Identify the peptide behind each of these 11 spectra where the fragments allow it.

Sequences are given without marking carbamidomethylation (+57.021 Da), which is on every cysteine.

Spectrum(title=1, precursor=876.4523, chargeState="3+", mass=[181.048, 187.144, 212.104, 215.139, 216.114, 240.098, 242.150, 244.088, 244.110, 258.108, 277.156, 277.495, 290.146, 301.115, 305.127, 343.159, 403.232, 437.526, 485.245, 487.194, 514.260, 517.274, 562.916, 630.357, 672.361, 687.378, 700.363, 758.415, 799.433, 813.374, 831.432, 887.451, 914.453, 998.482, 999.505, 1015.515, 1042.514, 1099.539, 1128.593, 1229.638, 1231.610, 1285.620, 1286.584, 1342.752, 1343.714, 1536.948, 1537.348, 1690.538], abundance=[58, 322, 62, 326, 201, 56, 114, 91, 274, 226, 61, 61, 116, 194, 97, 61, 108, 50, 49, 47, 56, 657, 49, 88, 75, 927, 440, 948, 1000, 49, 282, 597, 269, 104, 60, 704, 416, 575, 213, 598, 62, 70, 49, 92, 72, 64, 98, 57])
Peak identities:
- y2 +DR, 290.146
- y3 +L, 403.232
- y4 +N, 517.274
- y5 +I, 630.357
- y6 +G, 687.378
- y7 +A, 758.415
- y8 +E, 887.451
- y9 +Q, 1015.515
- y10 +L, 1128.593
- y11 +T, 1229.638
- y12 +I, 1342.752
- b4, 514.260
- b6 +SV, 700.363
- b7 +V, 799.433
- b8 +N[Deamidated], 914.453
- b9 +Q, 1042.514
- b10 +G, 1099.539
- b11 +W, 1285.620
- b18 2+, 999.505
- y9-NH3, 998.482
- int(IT-CO), 187.144
- int(IT), 215.139
- int(GW-CO), 216.114
- int(QE-H2O), 240.098
- int(LQ), 242.150
- int(GW), 244.110
- int(QE), 258.108
- int(N[Deamidated]QG), 301.115
- int(VN[Deamidated]Q), 343.159
- int(N[Deamidated]QGW), 487.194
Rank 1: RVEESVVN[Deamidated]QGWITLQEAGINLDR
Chance of being right: 98%
Next best: none found
Formula: C113H183N33O39
Theoretical neutral mass: 2626.3351 Da
Share of listed intensity explained: 88%
Bond coverage: 17 of 22
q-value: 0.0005
Organism: Escherichia coli
Neutral mass: 2626.335 Da
Residues the ladder does not order: R1-E4, S5-V6, D22-R23

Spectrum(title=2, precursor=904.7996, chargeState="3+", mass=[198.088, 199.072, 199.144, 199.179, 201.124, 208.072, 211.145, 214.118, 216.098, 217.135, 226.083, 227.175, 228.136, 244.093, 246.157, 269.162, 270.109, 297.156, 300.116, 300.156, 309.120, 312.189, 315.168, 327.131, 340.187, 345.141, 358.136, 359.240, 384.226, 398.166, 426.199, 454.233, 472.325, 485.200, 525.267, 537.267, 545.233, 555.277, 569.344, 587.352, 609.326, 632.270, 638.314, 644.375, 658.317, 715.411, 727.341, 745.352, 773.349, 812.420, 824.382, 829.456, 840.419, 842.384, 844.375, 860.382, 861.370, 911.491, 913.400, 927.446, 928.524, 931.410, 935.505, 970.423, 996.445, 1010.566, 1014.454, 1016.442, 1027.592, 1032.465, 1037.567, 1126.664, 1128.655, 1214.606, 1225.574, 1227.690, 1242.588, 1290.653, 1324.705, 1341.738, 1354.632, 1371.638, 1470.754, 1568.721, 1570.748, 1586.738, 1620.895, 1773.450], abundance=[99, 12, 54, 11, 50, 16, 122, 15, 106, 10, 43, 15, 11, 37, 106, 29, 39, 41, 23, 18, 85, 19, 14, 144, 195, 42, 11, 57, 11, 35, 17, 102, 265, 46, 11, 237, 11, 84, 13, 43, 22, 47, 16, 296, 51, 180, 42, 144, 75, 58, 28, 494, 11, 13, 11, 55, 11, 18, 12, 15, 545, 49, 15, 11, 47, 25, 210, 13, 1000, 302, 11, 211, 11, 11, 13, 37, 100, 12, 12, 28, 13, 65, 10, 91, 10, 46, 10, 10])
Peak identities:
- y2 +AR, 246.157
- y3 +L, 359.240
- y4 +L, 472.325
- y5 +D, 587.352
- y6 +G, 644.375
- y7 +A, 715.411
- y8 +N, 829.456
- y9 +V, 928.524
- y10 +V, 1027.592
- y11 +V, 1126.664
- b3 +SPN[Deamidated], 300.116
- b5 +GQ, 485.200
- b6 +F, 632.270
- b7 +I, 745.352
- b8 +D, 860.382
- b9 +A, 931.410
- b10 +T, 1032.465
- b13 +PIE, 1371.638
- b15 +NT, 1586.738
- y5-H2O, 569.344
- y8-NH3, 812.420
- y9-NH3, 911.491
- y10-NH3, 1010.566
- b7-H2O, 727.341
- b9-H2O, 913.400
- b10-H2O, 1014.454
- b12-NH3, 1225.574
- b15-H2O, 1568.721
- int(NT-H2O), 198.088
- int(VV), 199.144
- int(LL-CO), 199.179
- int(TV), 201.124
- int(PI), 211.145
- int(VN), 214.118
- int(NT), 216.098
- int(EN-H2O), 226.083
- int(LL), 227.175
- int(EN), 244.093
- int(PN[Deamidated]G), 270.109
- int(NTV-H2O), 297.156
- int(IDA), 300.156
- int(NTV), 315.168
- int(ENT-H2O), 327.131
- int(PIE), 340.187
- int(ENT), 345.141
- int(NAGD), 358.136
- int(VVNA), 384.226
- int(PN[Deamidated]GQ), 398.166
- int(PIEN), 454.233
- int(PN[Deamidated]GQF), 545.233
- int(PIENT), 555.277
- int(PN[Deamidated]GQFI), 658.317
Rank 1: SPN[Deamidated]GQFIDATPIENTVVVNAGDLLAR
Chance of being right: 90%
Next best: none found
Formula: C118H190N32O41
Theoretical neutral mass: 2711.3766 Da
Share of listed intensity explained: 85%
Bond coverage: 18 of 25
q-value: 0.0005
Organism: Sordaria macrospora
Neutral mass: 2711.377 Da
Residues the ladder does not order: S1-N3, G4-Q5, P11-E13, N14-T15, A25-R26

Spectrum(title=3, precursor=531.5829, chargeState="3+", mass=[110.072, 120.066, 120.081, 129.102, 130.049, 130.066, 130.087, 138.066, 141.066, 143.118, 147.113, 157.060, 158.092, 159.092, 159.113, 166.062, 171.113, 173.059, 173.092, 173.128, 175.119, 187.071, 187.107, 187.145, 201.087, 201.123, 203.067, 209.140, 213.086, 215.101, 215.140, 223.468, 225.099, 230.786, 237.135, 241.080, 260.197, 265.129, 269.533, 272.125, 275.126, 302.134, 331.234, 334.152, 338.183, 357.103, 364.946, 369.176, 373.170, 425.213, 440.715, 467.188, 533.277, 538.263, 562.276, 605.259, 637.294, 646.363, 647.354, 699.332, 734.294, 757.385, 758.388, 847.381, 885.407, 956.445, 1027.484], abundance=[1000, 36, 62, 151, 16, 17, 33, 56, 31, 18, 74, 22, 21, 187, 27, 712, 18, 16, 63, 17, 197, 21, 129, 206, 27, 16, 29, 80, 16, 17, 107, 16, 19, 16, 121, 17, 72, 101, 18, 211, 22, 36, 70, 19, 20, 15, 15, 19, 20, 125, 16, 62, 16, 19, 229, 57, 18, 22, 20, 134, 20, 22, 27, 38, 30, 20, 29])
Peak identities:
- y1 +R, 175.119
- y2 +Y, 338.183
- y3 +S, 425.213
- y4 +H, 562.276
- y5 +H, 699.332
- y6 +W, 885.407
- y7 +A, 956.445
- y8 +A, 1027.484
- b1 +[Formyl]-H, 166.062
- b2 +V, 265.129
- b4 +SD, 467.188
- b6 +VA, 637.294
- y1-NH3, 158.092
- b3-H2O, 334.152
- a1, 138.066
- a2, 237.135
- int(VA-CO), 143.118
- int(VS-CO), 159.113
- int(VA), 171.113
- int(VS), 187.107
- int(SD), 203.067
- int(DV), 215.101
- int(HS), 225.099
- int(HH), 275.126
- int(VSD), 302.134
- int(SDVA), 373.170
- imm(H), 110.072
- imm(W), 159.092
Rank 1: [Formyl]-HVSDVAAWHHSYR
Chance of being right: 75%
Next best: HVS[Formyl]DVAAWHHSYR (prob. 15%)
Localization is not certain.
Organism: Sordaria macrospora
Neutral mass: 1591.727 Da

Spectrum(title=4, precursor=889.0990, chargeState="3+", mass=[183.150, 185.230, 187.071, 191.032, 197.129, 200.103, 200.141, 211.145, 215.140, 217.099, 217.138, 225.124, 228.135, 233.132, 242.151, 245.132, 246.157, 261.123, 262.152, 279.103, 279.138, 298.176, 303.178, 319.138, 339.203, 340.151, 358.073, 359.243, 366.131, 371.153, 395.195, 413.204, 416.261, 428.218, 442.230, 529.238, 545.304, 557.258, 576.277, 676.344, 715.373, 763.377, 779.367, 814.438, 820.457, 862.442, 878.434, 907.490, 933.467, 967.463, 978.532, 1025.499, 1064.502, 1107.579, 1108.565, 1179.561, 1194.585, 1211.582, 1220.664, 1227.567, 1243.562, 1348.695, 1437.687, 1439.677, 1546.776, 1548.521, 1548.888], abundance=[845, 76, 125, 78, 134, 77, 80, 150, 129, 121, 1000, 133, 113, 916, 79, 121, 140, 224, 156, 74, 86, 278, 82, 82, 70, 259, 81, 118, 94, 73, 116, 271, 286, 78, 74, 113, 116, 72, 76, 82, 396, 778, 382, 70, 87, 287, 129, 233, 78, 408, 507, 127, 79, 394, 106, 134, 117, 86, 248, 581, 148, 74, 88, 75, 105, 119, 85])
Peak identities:
- y2 +QR, 303.178
- y3 +L, 416.261
- y4 +E, 545.304
- y5 +M, 676.344
- y6 +S, 763.377
- y7 +V, 862.442
- y8 +Y, 1025.499
- y12, 1437.687
- b2 +M[Oxidation]I, 261.123
- b11, 1227.567
- b2-CH4SO, 197.129
- a2, 233.132
- int(PIS), 298.176
- int(SDY), 366.131
- int(DPIS), 413.204
- int(HLYD), 529.238
Rank 1: M[Oxidation]IGQGPVHLYDPISDYVSMELQR at M+1
Chance of being right: 80%
Next best: none found
Neutral mass: 2664.275 Da (M+1 peak)

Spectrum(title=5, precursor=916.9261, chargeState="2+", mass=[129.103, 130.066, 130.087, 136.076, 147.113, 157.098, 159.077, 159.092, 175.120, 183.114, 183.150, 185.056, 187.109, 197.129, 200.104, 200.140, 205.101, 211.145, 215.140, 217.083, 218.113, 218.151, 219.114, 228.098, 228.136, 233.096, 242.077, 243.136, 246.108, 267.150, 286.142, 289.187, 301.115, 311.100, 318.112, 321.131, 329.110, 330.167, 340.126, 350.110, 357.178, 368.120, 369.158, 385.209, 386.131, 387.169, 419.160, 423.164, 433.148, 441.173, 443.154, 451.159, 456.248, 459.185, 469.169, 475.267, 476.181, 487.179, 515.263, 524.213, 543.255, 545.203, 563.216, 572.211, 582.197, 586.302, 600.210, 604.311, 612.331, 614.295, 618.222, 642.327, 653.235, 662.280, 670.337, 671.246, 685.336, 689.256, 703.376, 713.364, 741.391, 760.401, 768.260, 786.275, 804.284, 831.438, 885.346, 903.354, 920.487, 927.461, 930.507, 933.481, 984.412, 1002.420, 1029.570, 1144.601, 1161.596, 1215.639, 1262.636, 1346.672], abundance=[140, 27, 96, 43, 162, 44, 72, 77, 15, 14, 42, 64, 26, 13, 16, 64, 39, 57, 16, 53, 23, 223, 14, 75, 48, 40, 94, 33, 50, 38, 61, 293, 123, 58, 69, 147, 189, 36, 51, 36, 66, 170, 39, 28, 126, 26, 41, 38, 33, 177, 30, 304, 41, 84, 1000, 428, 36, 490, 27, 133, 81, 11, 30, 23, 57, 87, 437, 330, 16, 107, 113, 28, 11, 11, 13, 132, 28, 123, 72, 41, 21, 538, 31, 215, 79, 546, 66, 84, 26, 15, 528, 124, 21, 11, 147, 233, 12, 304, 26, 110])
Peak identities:
- y1 +K, 147.113
- y2 +A, 218.151
- y3 +A, 289.187
- y4 +W, 475.267
- y5 +E, 604.311
- y6 +V, 703.376
- y7 +G, 760.401
- y8 +A, 831.438
- y9 +V, 930.507
- y10 +V, 1029.570
- y11 +D, 1144.601
- y12 +A, 1215.639
- y13 +M, 1346.672
- b2 +SN[Ammonia-loss], 185.056
- b3 +G, 242.077
- b4 +S, 329.110
- b5 +G, 386.131
- b6 +T, 487.179
- b7 +M, 618.222
- b8 +A, 689.256
- b9 +D, 804.284
- b10 +V, 903.354
- b11 +V, 1002.420
- y1-H2O, 129.103
- y1-NH3, 130.087
- y2-H2O, 200.140
- y5-H2O, 586.302
- b4-H2O, 311.100
- b5-H2O, 368.120
- b6-H2O, 469.169
- b7-H2O, 600.210
- b8-H2O, 671.246
- b9-H2O, 786.275
- b10-H2O, 885.346
- b11-H2O, 984.412
- a4, 301.115
- a6, 459.185
- int(GV), 157.098
- int(GT), 159.077
- int(TM-CO), 205.101
- int(SGT-H2O), 228.098
- int(VAG), 228.136
- int(TM), 233.096
- int(SGT), 246.108
- int(ADV), 286.142
- int(MAD), 318.112
- int(AGVE), 357.178
- int(EWA-H2O), 369.158
- int(ADVV), 385.209
- int(EWA), 387.169
- int(TMAD), 419.160
- imm(W), 159.092
Rank 1: SN[Ammonia-loss]GSGTMADVVAGVEWAAK
Chance of being right: 75%
Next best: none found
Neutral mass: 1831.838 Da

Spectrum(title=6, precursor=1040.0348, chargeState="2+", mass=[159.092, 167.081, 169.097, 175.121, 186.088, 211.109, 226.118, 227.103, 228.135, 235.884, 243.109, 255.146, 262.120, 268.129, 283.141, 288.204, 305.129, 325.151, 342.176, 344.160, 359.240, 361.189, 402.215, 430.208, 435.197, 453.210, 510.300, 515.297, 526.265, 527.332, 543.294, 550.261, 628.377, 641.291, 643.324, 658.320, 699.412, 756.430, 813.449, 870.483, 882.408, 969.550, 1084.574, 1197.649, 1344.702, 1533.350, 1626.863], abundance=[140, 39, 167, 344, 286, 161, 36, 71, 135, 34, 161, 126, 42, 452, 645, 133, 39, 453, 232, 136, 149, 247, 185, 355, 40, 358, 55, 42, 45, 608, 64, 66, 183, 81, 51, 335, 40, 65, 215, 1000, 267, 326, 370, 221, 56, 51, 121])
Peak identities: -
Rank 1: not identified
Neutral mass: 2078.055 Da

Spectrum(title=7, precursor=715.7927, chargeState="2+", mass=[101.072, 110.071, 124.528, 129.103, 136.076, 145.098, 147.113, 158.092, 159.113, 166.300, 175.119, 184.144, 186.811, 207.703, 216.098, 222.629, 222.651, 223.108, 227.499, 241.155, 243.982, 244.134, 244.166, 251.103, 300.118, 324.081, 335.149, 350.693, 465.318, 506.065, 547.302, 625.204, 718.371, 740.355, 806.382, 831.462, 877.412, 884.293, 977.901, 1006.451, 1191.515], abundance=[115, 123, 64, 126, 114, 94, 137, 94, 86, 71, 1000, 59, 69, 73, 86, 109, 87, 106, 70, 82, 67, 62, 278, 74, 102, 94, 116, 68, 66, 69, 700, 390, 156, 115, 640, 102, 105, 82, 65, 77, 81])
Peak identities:
- y1 +R, 175.119
- y2 +C, 335.149
- y4 +LV, 547.302
- y7 +GSD, 806.382
- b3 +E[Cation:Na]GD, 324.081
- b6 +SVD, 625.204
- b9 +GSD, 884.293
- y1-NH3, 158.092
Rank 1: EGDSVDGSDLVCR, carrying a sodium ion in place of a proton (+21.982 Da) at an undetermined site
Chance of being right: 30%
Next best: none found
Neutral mass: 1429.571 Da

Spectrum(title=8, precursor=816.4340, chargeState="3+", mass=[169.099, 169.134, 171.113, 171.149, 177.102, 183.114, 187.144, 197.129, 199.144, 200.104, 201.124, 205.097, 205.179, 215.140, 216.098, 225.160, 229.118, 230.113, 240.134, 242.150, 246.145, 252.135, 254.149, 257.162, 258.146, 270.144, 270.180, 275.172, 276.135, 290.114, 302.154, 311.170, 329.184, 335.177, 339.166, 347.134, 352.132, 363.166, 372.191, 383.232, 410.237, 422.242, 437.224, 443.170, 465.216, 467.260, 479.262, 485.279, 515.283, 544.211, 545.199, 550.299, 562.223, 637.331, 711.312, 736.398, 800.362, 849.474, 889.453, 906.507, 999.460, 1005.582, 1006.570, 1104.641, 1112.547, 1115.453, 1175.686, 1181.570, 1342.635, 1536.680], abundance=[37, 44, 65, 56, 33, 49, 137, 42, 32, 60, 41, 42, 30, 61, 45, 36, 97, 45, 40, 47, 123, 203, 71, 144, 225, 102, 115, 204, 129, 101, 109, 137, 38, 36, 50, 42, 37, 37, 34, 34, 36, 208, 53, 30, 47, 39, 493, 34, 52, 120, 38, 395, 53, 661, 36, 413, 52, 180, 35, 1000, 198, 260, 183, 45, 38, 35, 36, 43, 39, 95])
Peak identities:
- y2 +QK, 275.172
- y3 +F, 422.242
- y4 +G, 479.262
- y4 2+, 240.134
- y5 +A, 550.299
- y6 +S, 637.331
- y7 +V, 736.398
- y8 +L, 849.474
- y9 +G, 906.507
- y10 +V, 1005.582
- y11 +V, 1104.641
- y12 +A, 1175.686
- b2 +IG, 171.113
- b3 +M, 302.154
- b4 +Y, 465.216
- b7 +YTA, 800.362
- b9 +AQ, 999.460
- b10 +L, 1112.547
- y2-H2O, 257.162
- y2-NH3, 258.146
- b6-H2O, 711.312
- b11-H2O, 1181.570
- a4, 437.224
- int(VV-CO), 171.149
- int(GF-CO), 177.102
- int(LS-H2O), 183.114
- int(VV), 199.144
- int(AQ), 200.104
- int(LS), 201.124
- int(GF), 205.097
- int(SAG), 216.098
- int(SAA), 230.113
- int(QL), 242.150
- int(AVV), 270.180
- int(FQ), 276.135
- int(QLS-H2O), 311.170
- int(QLS), 329.184
- int(GMY), 352.132
- int(SAGF), 363.166
- int(TAAQ), 372.191
Rank 1: IGMYYTAAQLSAAVVGLVSAGFQK at M+2
Chance of being right: 99%
Next best: none found
Formula: C112H177N27O32S
Theoretical neutral mass: 2444.2774 Da
Share of listed intensity explained: 74%
Bond coverage: 17 of 23
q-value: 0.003
Organism: Sordaria macrospora
Neutral mass: 2446.280 Da (M+2 peak)
Residues the ladder does not order: I1-G2, Y5-A7, A8-Q9, S11-A12, Q23-K24

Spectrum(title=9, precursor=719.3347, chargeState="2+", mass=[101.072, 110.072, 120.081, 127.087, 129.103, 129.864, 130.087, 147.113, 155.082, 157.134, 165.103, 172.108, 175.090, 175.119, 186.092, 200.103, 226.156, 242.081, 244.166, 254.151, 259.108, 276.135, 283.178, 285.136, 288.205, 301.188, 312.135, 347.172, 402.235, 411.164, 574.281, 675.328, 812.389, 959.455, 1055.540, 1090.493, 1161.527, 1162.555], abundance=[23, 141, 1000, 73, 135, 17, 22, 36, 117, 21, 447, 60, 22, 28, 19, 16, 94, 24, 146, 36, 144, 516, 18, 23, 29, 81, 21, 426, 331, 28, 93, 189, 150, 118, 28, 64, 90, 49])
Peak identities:
- y1 +K, 147.113
- y2 +P, 244.166
- y3 +G, 301.188
- y4 +T, 402.235
- y6 +GD, 574.281
- y7 +T, 675.328
- y8 +H, 812.389
- y9 +F, 959.455
- y10 +M, 1090.493
- y11 +A, 1161.527
- b2 +FQ, 276.135
- b3 +A, 347.172
- y1-H2O, 129.103
- y1-NH3, 130.087
- y2-H2O, 226.156
- y3-H2O, 283.178
- b2-NH3, 259.108
- int(GP-CO), 127.087
- int(GP), 155.082
- int(QA-CO), 172.108
- int(QA), 200.103
- int(FH), 285.136
- int(HTGD), 411.164
- imm(Q), 101.072
- imm(H), 110.072
- imm(F), 120.081
Rank 1: FQAMFHTGDTGPK at M+1
Chance of being right: 99%
Next best: none found
Formula: C64H93N17O19S
Theoretical neutral mass: 1435.6554 Da
Share of listed intensity explained: 85%
Bond coverage: 10 of 12
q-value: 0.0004
Organism: Sordaria macrospora
Neutral mass: 1436.655 Da (M+1 peak)
Residues the ladder does not order: F1-Q2, G8-D9

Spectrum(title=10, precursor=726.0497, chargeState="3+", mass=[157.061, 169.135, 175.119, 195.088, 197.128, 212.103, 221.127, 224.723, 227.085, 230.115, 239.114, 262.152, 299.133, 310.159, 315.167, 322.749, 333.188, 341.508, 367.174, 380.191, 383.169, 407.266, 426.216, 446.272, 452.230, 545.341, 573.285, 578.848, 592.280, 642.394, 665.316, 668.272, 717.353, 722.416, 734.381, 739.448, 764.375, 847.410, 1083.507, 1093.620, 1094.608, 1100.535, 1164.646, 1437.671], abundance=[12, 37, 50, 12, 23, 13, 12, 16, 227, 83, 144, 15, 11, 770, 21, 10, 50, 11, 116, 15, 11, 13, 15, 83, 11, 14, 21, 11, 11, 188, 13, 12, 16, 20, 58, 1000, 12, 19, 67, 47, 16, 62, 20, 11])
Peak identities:
- y1 +R, 175.119
- y2 +S, 262.152
- y3 +A, 333.188
- y4 +I, 446.272
- y5 +V, 545.341
- y6 +P, 642.394
- y7 +P, 739.448
- y8 +K[Biotin], 1093.620
- y9 +A, 1164.646
- b2 +TH, 239.114
- b3 +Q, 367.174
- b8, 764.375
- y7-NH3, 722.416
- b9-H2O, 847.410
- int(PV-CO), 169.135
- int(PV), 197.128
- int(PGG), 212.103
- int(PGGS), 299.133
- int(PPVI), 407.266
- int(AK[Biotin]), 426.216
- int(K[Biotin]P), 452.230
- int(FAK[Biotin]), 573.285
Rank 1: THQPGGSVTFAK[Biotin]PPVIASR
Chance of being right: 90%
Next best: none found
Formula: C97H154N28O27S
Theoretical neutral mass: 2175.1259 Da
Share of listed intensity explained: 57%
Bond coverage: 12 of 18
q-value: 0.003
Organism: Sordaria macrospora
Neutral mass: 2175.127 Da
Residues the ladder does not order: T1-H2, P4-V8, T9-F10

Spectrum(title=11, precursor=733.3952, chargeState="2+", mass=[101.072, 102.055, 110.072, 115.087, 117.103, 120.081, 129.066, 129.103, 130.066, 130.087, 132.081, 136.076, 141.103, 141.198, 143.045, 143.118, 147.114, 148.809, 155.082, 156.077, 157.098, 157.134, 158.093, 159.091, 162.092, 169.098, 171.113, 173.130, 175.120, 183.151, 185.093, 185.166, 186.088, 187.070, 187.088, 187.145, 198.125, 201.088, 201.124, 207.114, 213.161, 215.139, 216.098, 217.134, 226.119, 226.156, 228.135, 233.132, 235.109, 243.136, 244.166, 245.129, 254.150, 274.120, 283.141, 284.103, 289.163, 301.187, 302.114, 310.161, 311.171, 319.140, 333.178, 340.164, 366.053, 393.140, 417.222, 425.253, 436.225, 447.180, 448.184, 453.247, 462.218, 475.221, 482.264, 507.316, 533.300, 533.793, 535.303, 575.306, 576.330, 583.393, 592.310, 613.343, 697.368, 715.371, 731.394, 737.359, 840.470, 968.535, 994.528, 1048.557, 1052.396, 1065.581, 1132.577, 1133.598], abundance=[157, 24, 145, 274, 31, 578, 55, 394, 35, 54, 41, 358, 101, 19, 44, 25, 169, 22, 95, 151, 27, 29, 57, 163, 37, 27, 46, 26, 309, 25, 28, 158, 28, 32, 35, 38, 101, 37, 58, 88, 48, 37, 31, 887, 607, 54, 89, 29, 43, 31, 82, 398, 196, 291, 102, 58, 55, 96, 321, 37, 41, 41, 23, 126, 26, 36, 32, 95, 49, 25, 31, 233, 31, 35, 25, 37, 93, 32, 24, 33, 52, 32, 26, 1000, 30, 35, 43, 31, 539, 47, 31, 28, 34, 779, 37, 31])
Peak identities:
- y1 +R, 175.120
- y3 +GG, 289.163
- y4 +Q, 417.222
- y6 +PV, 613.343
- y9 +GGI, 840.470
- y10 +Q, 968.535
- y11 +P, 1065.581
- y11 2+, 533.300
- b2 +GV, 157.098
- b3 +P, 254.150
- y1-NH3, 158.093
- y11-NH3, 1048.557
- a2, 129.103
- a3, 226.156
- int(GGI), 228.135
- int(PQG), 283.141
- int(PQGG), 340.164
- int(PQGGI), 453.247
- imm(Q), 101.072
- imm(F), 120.081
Rank 1: GVPFPQGGIPVQGGR
Chance of being right: 90%
Next best: none found
Formula: C66H104N20O18
Theoretical neutral mass: 1464.7837 Da
Share of listed intensity explained: 43%
Bond coverage: 9 of 14
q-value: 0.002
Organism: Sordaria macrospora
Neutral mass: 1464.776 Da
Residues the ladder does not order: G1-V2, G7-I9, P10-V11

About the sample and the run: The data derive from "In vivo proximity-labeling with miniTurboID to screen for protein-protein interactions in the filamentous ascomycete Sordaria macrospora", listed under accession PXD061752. The origin of the sample is Sordaria macrospora. Proteins were cut into peptides with trypsin. Recorded on Q Exactive HF. The software merged each recognised isotope cluster into one peak at charge 1.